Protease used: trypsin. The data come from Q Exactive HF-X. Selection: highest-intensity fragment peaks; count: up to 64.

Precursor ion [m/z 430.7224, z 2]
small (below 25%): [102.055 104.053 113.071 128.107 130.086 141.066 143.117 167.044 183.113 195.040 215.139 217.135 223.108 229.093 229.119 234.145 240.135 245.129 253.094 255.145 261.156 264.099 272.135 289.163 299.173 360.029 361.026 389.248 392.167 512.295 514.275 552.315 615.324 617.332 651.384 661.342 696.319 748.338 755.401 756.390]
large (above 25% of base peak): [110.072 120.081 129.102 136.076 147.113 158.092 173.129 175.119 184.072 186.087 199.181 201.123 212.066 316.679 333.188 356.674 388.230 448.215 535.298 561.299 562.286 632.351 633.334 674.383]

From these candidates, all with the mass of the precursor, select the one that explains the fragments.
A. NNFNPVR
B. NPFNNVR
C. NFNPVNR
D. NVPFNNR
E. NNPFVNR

Option: E; peptide: NNPFVNR.

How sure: probable, 95%
Marked peaks:
* 175.119 = y_1
* 289.163 = y_2
* 388.230 = y_3
* 535.298 = y_4
* 632.351 = y_5
* 316.679 = y_5^2+
* 229.093 = b_2
* 158.092 = y_1-17
* 272.135 = y_2-17
* 615.324 = y_5-17
* 212.066 = b_2-17
* 120.081 = imm F